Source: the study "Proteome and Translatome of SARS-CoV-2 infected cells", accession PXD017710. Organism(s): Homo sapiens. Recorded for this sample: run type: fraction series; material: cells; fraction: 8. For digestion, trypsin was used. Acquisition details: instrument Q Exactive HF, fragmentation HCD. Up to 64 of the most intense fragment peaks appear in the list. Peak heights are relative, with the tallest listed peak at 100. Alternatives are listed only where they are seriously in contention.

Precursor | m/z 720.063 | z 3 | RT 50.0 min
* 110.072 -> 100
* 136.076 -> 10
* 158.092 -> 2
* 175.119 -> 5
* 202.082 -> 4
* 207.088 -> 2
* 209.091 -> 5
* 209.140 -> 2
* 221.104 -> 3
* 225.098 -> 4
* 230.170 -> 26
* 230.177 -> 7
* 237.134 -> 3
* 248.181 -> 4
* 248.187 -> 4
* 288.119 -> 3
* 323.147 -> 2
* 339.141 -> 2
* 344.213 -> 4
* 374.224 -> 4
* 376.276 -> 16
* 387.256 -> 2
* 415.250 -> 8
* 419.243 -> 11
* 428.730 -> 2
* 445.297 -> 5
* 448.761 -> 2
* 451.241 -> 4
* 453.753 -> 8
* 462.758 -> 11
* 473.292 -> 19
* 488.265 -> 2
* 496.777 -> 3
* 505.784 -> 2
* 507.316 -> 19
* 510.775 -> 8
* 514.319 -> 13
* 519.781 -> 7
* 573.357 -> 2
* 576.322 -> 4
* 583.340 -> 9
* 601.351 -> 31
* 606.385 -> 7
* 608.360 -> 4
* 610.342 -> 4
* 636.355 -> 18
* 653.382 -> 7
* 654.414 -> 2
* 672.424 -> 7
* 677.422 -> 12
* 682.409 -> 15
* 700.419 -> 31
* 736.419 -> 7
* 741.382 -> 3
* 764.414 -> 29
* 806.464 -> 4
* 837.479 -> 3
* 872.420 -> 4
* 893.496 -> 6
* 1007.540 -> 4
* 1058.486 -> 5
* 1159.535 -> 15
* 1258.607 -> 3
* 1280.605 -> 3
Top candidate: (+229.16)-NAVSVHSNLNSEAVMK(+229.16)
Confidence: confident
Elemental formula: C86[13C]8H158N24[15N]2O29S; Explained intensity: 68%; Bonds covered: 15 of 15; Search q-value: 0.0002; Protein: Deoxynucleotidyltransferase terminal-interacting protein 2 (DNTTIP2, Q5QJE6); Protein positions: 346-361; Organism: Homo sapiens; Observed mass: 2157.167 Da
Fragment assignments:
y1	376.276
y2	507.316
y3	606.385
y4	677.422
y5	806.464
y6	893.496
y7	1007.540
b1	344.213
b2	415.250
b3	514.319
b4	601.351
b5	700.419
b6	837.479
b6 2+	419.243
b7 2+	462.758
b8 2+	519.781
b9 2+	576.322
b12 2+	741.382
b4-H2O	583.340
b5-H2O	682.409
b7-H2O 2+	453.753
b8-H2O 2+	510.775
a2	387.256
a4	573.357
a5	672.424
internal-SN	202.082
internal-HS-H2O	207.088
internal-VH-CO	209.140
internal-HS	225.098
internal-VH	237.134
internal-SEA	288.119
internal-HSN	339.141
immonium H	110.072
cleaved tag	230.170
Probable second peptide in the scan: (+229.16)-SGVYQHVTGEMMGGHAIR, charge 3, m/z 720.36; its peaks: y1 175.119, b2 374.224, b3 473.292, y6 610.342, b4 636.355, b5 764.414, y8 872.420, y10 1058.486, y11 1159.535, y12 1258.607